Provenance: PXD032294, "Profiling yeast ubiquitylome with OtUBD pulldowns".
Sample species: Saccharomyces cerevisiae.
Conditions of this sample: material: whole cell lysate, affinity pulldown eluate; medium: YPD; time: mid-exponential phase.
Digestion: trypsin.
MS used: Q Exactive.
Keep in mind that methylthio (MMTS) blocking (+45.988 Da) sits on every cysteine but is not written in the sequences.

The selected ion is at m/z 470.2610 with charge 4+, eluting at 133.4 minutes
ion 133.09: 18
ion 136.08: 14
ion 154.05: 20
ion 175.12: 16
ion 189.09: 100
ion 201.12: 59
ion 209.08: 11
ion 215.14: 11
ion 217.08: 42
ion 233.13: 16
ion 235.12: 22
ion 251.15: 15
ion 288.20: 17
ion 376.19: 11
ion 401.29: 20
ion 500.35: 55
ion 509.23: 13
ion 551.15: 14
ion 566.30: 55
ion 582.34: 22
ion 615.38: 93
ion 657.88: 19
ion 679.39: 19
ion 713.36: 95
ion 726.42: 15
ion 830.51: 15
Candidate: SELPHLEELSKDVLLR
Probability correct: 0.90
Formula: C83H140N22O27 | Explained intensity: 62% | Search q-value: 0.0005 | Protein: E3 ubiquitin-protein ligase TOM1 (TOM1, Q03280) | Taxon: Saccharomyces cerevisiae | Precursor neutral mass: 1877.015 Da | Stretches of unproven order: S1-E2, L3-P4, L6-L9, S10-K11
Peak labels: 175.12 y1 | 288.20 y2 | 401.29 y3 | 500.35 y4 | 615.38 y5 | 830.51 y7 | 657.88 y11^2+ | 726.42 y12^2+ | 217.08 b2 | 189.09 a2 | 201.12 int LS | 235.12 int PH | 251.15 int HL | 509.23 int HLEE